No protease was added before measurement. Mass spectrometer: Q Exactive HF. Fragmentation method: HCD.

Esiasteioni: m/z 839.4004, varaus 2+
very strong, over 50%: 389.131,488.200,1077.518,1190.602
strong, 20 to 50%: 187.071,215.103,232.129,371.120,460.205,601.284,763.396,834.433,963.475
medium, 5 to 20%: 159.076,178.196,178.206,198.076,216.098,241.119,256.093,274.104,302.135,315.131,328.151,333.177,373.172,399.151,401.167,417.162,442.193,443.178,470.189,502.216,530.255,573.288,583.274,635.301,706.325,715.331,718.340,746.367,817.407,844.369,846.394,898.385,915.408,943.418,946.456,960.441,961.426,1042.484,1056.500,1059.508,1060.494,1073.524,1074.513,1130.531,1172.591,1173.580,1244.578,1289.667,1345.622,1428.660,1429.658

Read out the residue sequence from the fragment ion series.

With a charge of 2+, the precursor at m/z 839.4004 amounts to 1676.786 Da as a neutral molecule.

y series, reading in from the C-terminus, initial value water plus a proton (19.018):
y2 232.129: +213.111 = possibly G + R, or N + V
y3 333.177: +101.048 = T
y? 635.301: +302.124 = a stretch that the mass alone does not identify
y? 763.396: +128.095 = K
y? 834.433: +71.037 = A
y? 963.475: +129.042 = E
y? 1077.518: +114.043 = N
y? 1190.602: +113.084 = L/I
y? 1289.667: +99.065 = V
Last y ion to whole peptide (MH+): 388.13 = a stretch that the mass alone does not identify

b series from the N-terminal end, starting value H+ (1.007):
b? 187.071: +186.064 = possibly W, or A + D, or E + G
b? 274.104: +87.033 = S
b? 389.131: +115.027 = D
b? 488.200: +99.069 = V
b? 601.284: +113.084 = L/I
b? 715.331: +114.047 = N
b? 844.369: +129.038 = E
b? 915.408: +71.039 = A
b? 1130.531: +215.123 = possibly K + S
b? 1244.578: +114.047 = N
b? 1345.622: +101.044 = T
From the last b ion to the whole peptide (MH+, less water): 314.16 = possibly K + W

Between the cleavages of b 1130.531 and y 635.301, by the precursor mass: 87.03 = S

Partial sequence: <186.064>SDVLNEAKSNTT<213.111>. I and L are not distinguished.

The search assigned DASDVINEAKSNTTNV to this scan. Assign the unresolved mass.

DA weighs 186.064, for the gap of 186.064.
NV weighs 213.111, for the gap of 213.111.
Peptide mass: 1676.785 Da (calculated).

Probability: 0.99
Fragment matches: a(2) (159.076) | b(2) (187.071) | y(2)-NH3 (215.103) | NT internal (216.098) | y(2) (232.129) | b(3)-H2O (256.093) | b(3) (274.104) | SDV internal (302.135) | NEA internal (315.131) | y(3) (333.177) | b(4)-H2O (371.120) | ASDV internal (373.172) | b(4) (389.131) | a(5) (460.205) | b(5)-H2O (470.189) | b(5) (488.200) | y(5)-H2O (530.255) | a(6) (573.288) | b(6)-H2O (583.274) | b(6) (601.284) | y(6) (635.301) | b(7) (715.331) | y(14) 2+ (746.367) | y(7) (763.396) | y(8)-NH3 (817.407) | y(8) (834.433) | b(8) (844.369) | b(9)-NH3 (898.385) | b(9) (915.408) | y(9)-NH3 (946.456) | y(9) (963.475) | y(10)-H2O (1059.508) | y(10)-NH3 (1060.494) | y(10) (1077.518) | b(11) (1130.531) | y(11)-H2O (1172.591) | y(11)-NH3 (1173.580) | y(11) (1190.602) | b(12) (1244.578) | y(12) (1289.667) | b(13) (1345.622) | b(14)-H2O (1428.660) | b(14)-NH3 (1429.658)